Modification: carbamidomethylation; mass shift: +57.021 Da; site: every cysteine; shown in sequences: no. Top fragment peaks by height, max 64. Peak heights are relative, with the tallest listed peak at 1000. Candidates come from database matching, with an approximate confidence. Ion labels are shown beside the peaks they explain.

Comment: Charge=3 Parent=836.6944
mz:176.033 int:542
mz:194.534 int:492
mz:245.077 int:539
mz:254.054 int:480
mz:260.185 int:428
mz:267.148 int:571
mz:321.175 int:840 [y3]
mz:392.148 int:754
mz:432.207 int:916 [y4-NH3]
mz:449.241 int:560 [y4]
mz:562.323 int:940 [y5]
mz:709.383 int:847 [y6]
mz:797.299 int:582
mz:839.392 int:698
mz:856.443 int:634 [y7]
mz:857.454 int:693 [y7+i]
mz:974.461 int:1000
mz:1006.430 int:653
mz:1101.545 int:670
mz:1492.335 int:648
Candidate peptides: {"YSGEGAESMMAFFDEFFLQSSK": "60%", "something unlisted": "40%"}

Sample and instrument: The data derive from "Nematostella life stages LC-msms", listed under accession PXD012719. The sample is from Nematostella vectensis. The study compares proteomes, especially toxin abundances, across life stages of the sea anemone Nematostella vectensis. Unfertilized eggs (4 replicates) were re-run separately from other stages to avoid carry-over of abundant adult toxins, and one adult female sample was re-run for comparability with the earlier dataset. Proteins were subjected to digestion with trypsin. Instrument used: Q Exactive. These are deconvoluted peaks, so an ion of higher charge, the precursor included, can appear at its 1+ m/z.